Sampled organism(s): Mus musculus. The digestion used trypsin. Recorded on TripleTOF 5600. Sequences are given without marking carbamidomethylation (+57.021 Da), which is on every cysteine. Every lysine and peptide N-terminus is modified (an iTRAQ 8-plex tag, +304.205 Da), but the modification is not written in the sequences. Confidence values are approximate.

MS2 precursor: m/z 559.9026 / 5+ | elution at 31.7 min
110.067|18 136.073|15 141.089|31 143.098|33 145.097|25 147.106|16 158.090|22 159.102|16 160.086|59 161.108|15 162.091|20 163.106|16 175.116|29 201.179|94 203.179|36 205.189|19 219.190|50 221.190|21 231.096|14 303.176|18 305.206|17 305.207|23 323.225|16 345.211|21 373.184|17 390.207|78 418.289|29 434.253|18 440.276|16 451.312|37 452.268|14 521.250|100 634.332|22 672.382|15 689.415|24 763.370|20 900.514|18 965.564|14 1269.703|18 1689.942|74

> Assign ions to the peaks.
y1 at 175.116, y3 at 303.176, y4 at 390.207, y5 at 521.250, y6 at 634.332, y7 at 763.370, b1 at 418.289, b3 at 689.415, b3^2 at 345.211, b5 at 900.514, b10 at 1689.942, y1-NH3 at 158.090, y4-NH3 at 373.184, b3-NH3 at 672.382, int. TE at 231.096

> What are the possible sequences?
#1 IRDPNQGGKDITEEIMSGAR | high, 99%

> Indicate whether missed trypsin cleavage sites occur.
Yes, 2; the enzyme did not cut after R2 and K9.